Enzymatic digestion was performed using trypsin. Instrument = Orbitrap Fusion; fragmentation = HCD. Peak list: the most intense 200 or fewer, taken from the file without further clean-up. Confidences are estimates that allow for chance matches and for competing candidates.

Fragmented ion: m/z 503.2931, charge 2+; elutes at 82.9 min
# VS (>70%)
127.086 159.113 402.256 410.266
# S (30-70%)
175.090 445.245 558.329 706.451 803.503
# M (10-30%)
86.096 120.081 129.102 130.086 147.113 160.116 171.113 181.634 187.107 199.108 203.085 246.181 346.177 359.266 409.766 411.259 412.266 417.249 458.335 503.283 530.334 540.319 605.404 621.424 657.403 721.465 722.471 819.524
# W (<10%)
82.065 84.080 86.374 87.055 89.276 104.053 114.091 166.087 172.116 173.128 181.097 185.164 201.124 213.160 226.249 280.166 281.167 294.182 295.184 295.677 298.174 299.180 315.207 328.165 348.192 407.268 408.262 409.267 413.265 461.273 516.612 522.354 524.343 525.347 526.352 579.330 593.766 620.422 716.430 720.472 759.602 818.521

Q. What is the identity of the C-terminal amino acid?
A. Lysine [K].

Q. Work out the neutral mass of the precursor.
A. 1004.572 Da, where the mass equals 2 times (m/z − 1.00728).

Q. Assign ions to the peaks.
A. 147.113 = y1, 246.181 = y2, 359.266 = y3, 458.335 = y4, 605.404 = y5, 706.451 = y6, 803.503 = y7, 402.256 = y7++, 203.085 = b2, 129.102 = y1-H2O, 130.086 = y1-NH3, 175.090 = a2, 328.165 = PTF-H2O internal, 346.177 = PTF internal, 348.192 = TFV internal, 445.245 = PTFV internal, 461.273 = TFVL internal, 558.329 = PTFVL internal, 657.403 = PTFVLV internal, 84.080 = K-NH3 immonium, 86.096 = L/I immonium, 104.053 = M immonium, 120.081 = F immonium

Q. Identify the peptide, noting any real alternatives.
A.
1) AMPTFVLVK (99%)

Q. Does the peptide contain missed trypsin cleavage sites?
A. None.

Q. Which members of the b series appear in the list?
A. b2.